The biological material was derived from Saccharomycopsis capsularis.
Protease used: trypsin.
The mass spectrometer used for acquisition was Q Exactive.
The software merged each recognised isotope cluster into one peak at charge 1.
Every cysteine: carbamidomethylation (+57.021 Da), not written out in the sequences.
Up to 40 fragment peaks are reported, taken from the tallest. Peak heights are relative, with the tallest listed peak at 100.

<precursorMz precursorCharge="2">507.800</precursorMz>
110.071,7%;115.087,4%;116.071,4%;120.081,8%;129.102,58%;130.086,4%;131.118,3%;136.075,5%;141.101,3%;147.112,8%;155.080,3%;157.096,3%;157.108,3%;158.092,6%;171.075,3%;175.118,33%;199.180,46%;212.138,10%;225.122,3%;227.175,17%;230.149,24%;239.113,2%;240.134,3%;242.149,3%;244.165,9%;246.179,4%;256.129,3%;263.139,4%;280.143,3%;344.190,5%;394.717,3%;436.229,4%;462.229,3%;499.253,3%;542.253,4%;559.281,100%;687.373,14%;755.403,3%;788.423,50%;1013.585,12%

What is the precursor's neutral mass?
M = (m/z − 1.00728) × 2 = 1013.585 Da.

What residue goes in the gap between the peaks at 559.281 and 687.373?
It works out to 128.092, which fits lysine (K) (residue mass 128.095).

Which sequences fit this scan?
LITKPASER
Assignment confidence: 99%
Could also be: none close

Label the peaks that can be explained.
| m/z | ion |
|---|---|
| 175.118 | y1 |
| 462.229 | y4 |
| 559.281 | y5 |
| 280.143 | y5++ |
| 687.373 | y6 |
| 344.190 | y6++ |
| 788.423 | y7 |
| 394.717 | y7++ |
| 227.175 | b2 |
| 157.108 | y1-H2O |
| 158.092 | y1-NH3 |
| 542.253 | y5-NH3 |
| 199.180 | a2 |
| 212.138 | TK-H2O internal |
| 230.149 | TK internal |
| 256.129 | PAS internal |